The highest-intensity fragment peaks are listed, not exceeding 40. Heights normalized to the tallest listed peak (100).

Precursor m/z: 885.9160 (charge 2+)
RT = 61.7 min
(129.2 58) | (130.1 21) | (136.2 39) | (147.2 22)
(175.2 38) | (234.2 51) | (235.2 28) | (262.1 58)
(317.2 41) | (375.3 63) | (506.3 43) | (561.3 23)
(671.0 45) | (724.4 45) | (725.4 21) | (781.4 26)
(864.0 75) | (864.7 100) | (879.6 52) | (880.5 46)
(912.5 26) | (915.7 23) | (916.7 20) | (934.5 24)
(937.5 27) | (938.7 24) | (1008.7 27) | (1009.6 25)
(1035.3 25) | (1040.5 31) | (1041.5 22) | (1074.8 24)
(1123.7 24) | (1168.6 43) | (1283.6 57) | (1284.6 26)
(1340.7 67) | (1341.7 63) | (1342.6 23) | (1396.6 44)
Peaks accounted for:
y1	175.2
y5	561.3
y6	724.4
y8	937.5
y9	1040.5
y10	1168.6
y11	1283.6
y12	1396.6
b2	262.1
b3	375.3
a2	234.2
immonium Y	136.2
y6+i	725.4
y9+i	1041.5
y11+i	1284.6
Peptide: NFILDQCNVYNSGQR - 0.99
Monoisotopic mass: 1769.8155 Da
Error: +1.1 ppm
Intensity explained: 38%
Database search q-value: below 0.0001
From protein: Heterogeneous nuclear ribonucleoprotein U-like protein 2 (Hnrnpul2, Q00PI9)
Location: 530-544
Protein's organism: Mus musculus

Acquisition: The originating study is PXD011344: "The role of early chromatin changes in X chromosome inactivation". Sampled organism(s): Mus musculus. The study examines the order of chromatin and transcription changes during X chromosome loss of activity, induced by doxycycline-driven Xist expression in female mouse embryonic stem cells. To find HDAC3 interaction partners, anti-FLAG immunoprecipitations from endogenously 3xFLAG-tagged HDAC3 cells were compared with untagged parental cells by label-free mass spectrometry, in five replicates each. Conditions of this sample: strain: TX1072 female embryonic stem cell line or derived clone; material: embryonic stem cell nuclear extract; extract: anti-FLAG immunoprecipitation, on-bead digest. The protein sample was treated with trypsin for digestion. The fragmentation method was HCD, and the measurements were made on Orbitrap Fusion. MS2 resolution: low (0.5 m/z tolerance).